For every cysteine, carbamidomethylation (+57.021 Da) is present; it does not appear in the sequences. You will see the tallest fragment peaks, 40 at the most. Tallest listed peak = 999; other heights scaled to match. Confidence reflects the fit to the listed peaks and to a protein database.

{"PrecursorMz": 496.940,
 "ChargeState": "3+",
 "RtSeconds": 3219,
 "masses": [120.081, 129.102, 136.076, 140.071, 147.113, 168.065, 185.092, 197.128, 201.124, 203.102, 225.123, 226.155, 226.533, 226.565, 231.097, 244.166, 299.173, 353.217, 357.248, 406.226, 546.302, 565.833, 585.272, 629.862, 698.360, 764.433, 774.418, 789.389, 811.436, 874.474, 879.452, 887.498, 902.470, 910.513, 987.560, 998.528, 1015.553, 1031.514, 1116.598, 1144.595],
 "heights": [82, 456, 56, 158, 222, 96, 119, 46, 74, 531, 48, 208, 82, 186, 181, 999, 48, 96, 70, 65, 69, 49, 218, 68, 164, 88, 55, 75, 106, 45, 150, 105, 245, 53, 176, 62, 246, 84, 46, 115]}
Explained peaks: 120.08 [immonium F] | 129.10 [y1-H2O] | 147.11 [y1] | 203.10 [a2] | 226.16 [y2-H2O] | 231.10 [b2] | 244.17 [y2] | 357.25 [y3] | 565.83 [y9(2+)] | 629.86 [y10(2+)]
Sequences that fit:
- TEQFDREIIIPK - 0.90
PTMs: none
Elemental formula: C67H109N17O21
Share of listed intensity explained: 47%
Backbone bonds with an ion: 5 of 11
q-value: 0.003
Species: Fervidobacterium pennivorans
Order not shown by the fragments: T1-E2, F4-I9

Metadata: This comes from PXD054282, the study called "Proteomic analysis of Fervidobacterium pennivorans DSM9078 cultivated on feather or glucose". Species: Fervidobacterium pennivorans DSM 9078. Sample conditions: strain: DSM 9078; genome: CP003260. Proteolytic enzyme: trypsin. Spectra from Orbitrap Exploris 480.